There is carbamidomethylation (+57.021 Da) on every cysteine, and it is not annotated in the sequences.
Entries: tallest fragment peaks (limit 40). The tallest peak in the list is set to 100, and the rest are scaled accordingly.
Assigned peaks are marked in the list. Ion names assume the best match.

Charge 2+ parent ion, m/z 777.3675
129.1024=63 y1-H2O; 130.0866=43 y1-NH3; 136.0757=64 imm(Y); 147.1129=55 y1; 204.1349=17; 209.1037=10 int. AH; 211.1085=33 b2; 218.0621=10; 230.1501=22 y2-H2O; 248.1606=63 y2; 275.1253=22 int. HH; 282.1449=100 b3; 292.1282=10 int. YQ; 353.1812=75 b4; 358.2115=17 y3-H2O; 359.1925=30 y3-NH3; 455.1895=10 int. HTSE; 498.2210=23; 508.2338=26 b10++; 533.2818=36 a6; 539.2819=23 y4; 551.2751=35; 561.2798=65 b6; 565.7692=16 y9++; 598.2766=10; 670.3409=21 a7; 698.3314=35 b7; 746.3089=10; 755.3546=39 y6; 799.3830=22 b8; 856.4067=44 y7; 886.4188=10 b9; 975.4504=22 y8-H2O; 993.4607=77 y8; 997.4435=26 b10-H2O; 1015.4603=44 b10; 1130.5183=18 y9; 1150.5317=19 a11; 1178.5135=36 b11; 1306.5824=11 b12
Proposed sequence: LN[Ammonia-loss]AAAHHTSEYQTK (confidence 75%)
Neutral mass: 1552.720 Da

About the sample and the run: The sample was prepared from Mus musculus. Sample details: material: prostate; treatment: untreated; time: 8 weeks. Digestion: trypsin. These are HCD spectra acquired on Q Exactive.